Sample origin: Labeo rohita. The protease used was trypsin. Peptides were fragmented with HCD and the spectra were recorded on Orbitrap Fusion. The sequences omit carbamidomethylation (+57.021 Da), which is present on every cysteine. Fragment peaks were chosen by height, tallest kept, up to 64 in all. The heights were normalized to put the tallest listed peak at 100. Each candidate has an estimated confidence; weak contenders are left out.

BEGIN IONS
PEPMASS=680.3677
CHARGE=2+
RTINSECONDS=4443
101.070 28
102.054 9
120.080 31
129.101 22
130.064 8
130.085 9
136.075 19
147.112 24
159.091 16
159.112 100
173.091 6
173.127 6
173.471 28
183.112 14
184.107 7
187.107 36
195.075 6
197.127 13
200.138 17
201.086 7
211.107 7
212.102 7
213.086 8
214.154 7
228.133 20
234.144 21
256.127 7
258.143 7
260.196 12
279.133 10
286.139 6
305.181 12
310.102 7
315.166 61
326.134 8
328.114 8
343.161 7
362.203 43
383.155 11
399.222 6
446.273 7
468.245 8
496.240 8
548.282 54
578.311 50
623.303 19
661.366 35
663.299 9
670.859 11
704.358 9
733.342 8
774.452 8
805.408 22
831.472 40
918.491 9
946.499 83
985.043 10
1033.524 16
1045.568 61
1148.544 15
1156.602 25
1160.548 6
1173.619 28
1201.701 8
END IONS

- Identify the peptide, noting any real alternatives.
  SVQVDGLLWGASK
Confidence in the match: secure
Other possibilities: -

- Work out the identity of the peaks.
  y1 147.112; y2 234.144; y3 305.181; y4 362.203; y5 548.282; y6 661.366; y7 774.452; y8 831.472; y9 946.499; y10 1045.568; y11 1173.619; b2 187.107; b3 315.166; y1-H2O 129.101; y1-NH3 130.085; y11-NH3 1156.602; y11-H2O²⁺ 578.311; a2 159.112; int(VQ-CO) 200.138; int(VQ) 228.133; int(DGL) 286.139; int(QVD) 343.161; int(DGLL) 399.222; imm(Q) 101.070; imm(W) 159.091

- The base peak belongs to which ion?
  The signal at m/z 159.112 is annotated a2: the first 2 residues (SV), charge 1+, minus CO.

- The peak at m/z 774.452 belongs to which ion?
  The signal at m/z 774.452 corresponds to y7, namely the last 7 residues (LLWGASK), charge 1+.

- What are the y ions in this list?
  y1, y2, y3, y4, y5, y6, y7, y8, y9, y10 and y11.